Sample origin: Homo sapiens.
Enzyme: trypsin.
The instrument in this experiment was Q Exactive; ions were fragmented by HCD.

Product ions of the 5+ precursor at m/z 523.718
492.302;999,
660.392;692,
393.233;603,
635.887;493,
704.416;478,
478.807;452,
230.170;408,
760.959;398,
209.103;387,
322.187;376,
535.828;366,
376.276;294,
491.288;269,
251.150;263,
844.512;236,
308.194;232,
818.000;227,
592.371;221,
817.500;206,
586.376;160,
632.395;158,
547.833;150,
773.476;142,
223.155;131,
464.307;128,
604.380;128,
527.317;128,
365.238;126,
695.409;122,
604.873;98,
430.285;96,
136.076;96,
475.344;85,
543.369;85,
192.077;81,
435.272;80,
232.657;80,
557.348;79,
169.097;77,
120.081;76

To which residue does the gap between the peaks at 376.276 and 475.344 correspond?
Taking the difference yields 99.068, in agreement with valine (V), residue mass 99.068.

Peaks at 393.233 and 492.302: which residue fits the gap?
A gap of 99.069 fits valine (V), residue mass 99.068.

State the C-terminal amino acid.
Residue: lysine (K).

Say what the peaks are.
376.276 y1 +K(tmt), 475.344 y2 +V, 604.380 y3 +E, 430.285 y5++ +VR, 478.807 y6++ +P, 535.828 y7++ +N, 592.371 y8++ +L, 635.887 y9++ +S, 704.416 y10++ +H, 760.959 y11++ +I, 817.500 y12++ +L, 393.233 b1 +(tmt)-Y, 492.302 b2 +V, 660.392 b4 +PA, 773.476 b5 +I, 844.512 b6 +A, 491.288 b7++ +H, 547.833 b8++ +L, 586.376 y3-H2O, 527.317 y7-NH3++, 695.409 y10-H2O++, 365.238 a1, 464.307 a2, 632.395 a4, 169.097 PA internal, 209.103 AH internal, 223.155 HL-CO internal, 251.150 HL internal, 322.187 IAH internal, 435.272 IAHL internal, 136.076 immonium Y, 230.170 intact tag, 818.000 y12++ M+1

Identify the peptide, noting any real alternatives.
* (tmt)-YVPAIAHLIHSLNPVREVK(tmt): confident, 99%